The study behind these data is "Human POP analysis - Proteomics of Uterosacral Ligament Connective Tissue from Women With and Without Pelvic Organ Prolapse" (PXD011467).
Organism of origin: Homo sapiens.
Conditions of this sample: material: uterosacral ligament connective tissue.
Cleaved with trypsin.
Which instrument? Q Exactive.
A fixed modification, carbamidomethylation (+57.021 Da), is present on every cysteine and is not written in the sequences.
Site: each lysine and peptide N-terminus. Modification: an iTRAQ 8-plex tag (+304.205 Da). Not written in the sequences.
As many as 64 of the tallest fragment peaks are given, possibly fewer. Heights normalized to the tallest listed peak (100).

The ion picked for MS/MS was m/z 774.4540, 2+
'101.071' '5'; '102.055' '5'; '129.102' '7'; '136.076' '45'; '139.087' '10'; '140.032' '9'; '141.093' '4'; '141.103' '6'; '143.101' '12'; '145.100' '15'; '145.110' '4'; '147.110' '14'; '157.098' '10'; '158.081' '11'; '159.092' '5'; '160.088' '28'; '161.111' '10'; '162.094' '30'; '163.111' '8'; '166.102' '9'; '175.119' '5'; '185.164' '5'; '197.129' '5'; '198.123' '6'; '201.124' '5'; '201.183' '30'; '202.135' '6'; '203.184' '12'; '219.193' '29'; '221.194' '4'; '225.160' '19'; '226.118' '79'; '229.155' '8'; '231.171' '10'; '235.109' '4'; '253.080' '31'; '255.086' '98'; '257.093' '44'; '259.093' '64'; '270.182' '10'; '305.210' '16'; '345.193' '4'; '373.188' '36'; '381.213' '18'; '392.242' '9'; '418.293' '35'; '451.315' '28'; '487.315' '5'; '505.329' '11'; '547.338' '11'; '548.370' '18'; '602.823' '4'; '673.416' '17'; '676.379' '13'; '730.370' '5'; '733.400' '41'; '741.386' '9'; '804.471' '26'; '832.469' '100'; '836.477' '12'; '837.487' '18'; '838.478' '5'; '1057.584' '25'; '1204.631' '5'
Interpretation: IEEGVPQFLVL
Posterior probability: 99%
Mass error: +1.4 ppm | Explained intensity: 24% | Cleavages seen: 8 of 10 | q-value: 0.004 | Protein: Collagen alpha-3(VI) chain (COL6A3, P12111) | Location: 1332-1342 | Protein's organism: Homo sapiens | Measured neutral mass: 1546.893 Da | Cleavage: one end was not made by the enzyme | Residues whose order the peaks leave open: P6-Q7, V10-L11
What each peak is:
101.071	immonium Q
102.055	immonium E
231.171	y(2)
305.210	intact tag
418.293	b(1)
547.338	b(2)
676.379	b(3)
733.400	b(4)
804.471	a(5)
832.469	b(5)
1057.584	b(7)
1204.631	b(8)